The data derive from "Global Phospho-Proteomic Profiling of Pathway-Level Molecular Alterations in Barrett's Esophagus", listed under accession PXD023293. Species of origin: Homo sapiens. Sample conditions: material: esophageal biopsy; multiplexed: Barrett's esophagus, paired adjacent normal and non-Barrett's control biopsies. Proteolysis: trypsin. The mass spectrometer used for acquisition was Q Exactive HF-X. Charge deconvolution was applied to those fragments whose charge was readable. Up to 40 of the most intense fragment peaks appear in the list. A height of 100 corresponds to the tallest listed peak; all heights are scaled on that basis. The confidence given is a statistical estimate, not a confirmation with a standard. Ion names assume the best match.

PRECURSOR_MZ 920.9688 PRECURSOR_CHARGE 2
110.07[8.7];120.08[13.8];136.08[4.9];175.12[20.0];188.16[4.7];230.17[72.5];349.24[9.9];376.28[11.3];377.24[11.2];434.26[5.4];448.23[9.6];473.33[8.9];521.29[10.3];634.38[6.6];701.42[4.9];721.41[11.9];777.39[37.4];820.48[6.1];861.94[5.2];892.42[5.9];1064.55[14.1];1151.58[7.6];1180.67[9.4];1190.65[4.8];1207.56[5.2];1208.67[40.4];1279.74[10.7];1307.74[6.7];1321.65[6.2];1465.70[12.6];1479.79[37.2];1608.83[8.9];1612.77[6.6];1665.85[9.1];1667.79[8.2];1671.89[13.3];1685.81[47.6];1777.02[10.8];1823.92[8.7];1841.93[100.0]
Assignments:
* 175.12 = y1 +R
* 448.23 = y3 +C[Carbamidomethyl]L
* 777.39 = y6 +SLE
* 892.42 = y7 +D
* 1207.56 = y10 +SVE
* 377.24 = b1 +[TMT6plex]-F
* 434.26 = b2 +G
* 521.29 = b3 +S
* 634.38 = b4 +L
* 721.41 = b5 +S
* 820.48 = b6 +V
* 1064.55 = b8 +ED
* 1151.58 = b9 +S
* 349.24 = a1
* 120.08 = imm(F)
* 230.17 = tag ion
Call: [TMT6plex]-FGSLSVEDSLEC[Carbamidomethyl]LR [firm]
PTMs: a TMT 6/10/11-plex tag on the N-terminus and carbamidomethylation on C12
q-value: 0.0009
Source protein: Clathrin heavy chain 1 (CLTC, Q00610)
Organism: Homo sapiens
Specificity: one end was not made by the enzyme